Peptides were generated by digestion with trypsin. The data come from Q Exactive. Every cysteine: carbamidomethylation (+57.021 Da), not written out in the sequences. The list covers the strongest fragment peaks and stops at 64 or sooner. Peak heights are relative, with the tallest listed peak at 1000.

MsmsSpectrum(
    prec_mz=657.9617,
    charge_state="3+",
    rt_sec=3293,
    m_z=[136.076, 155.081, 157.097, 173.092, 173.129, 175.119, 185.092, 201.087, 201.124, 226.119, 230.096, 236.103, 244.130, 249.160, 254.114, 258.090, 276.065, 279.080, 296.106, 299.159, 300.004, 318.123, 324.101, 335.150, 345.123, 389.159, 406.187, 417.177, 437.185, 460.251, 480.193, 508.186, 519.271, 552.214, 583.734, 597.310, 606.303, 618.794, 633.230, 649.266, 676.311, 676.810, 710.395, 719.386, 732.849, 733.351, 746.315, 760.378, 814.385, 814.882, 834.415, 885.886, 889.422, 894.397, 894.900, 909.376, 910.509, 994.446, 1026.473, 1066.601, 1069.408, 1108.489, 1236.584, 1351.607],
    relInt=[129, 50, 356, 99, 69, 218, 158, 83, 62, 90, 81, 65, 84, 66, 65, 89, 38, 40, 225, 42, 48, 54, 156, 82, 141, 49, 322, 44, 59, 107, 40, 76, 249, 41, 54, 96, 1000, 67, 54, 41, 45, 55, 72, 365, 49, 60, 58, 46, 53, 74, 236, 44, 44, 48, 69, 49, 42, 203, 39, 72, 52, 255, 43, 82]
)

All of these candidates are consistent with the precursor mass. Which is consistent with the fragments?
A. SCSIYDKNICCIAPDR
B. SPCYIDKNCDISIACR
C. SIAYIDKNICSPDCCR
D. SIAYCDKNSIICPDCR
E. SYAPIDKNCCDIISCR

Select B (SPCYIDKNCDISIACR). The matched b and y ions number 1 for A, 19 for B, 3 for C, 3 for D and 2 for E.

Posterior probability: 0.99
Ion assignments:
- 136.076: Imm-Y
- 157.097: a2
- 173.129: internal-IS-CO
- 175.119: y1
- 185.092: b2
- 201.124: internal-IS
- 230.096: internal-PC-CO
- 244.130: internal-DK
- 258.090: internal-PC
- 276.065: internal-CD
- 296.106: internal-CY-CO
- 318.123: y2-NH3
- 324.101: internal-CY
- 335.150: y2
- 345.123: b3
- 389.159: y3-NH3
- 406.187: y3
- 437.185: internal-CYI
- 480.193: a4
- 508.186: b4
- 519.271: y4
- 552.214: internal-CYID
- 606.303: y5
- 618.794: y10^2
- 649.266: internal-PCYID
- 676.311: y11^2
- 676.810: y11^2 13C
- 719.386: y6
- 732.849: y12^2
- 733.351: y12^2 13C
- 814.385: y13^2
- 814.882: y13^2 13C
- 834.415: y7
- 885.886: y14-NH3^2
- 894.397: y14^2
- 894.900: y14^2 13C
- 994.446: y8
- 1108.489: y9
- 1236.584: y10
- 1351.607: y11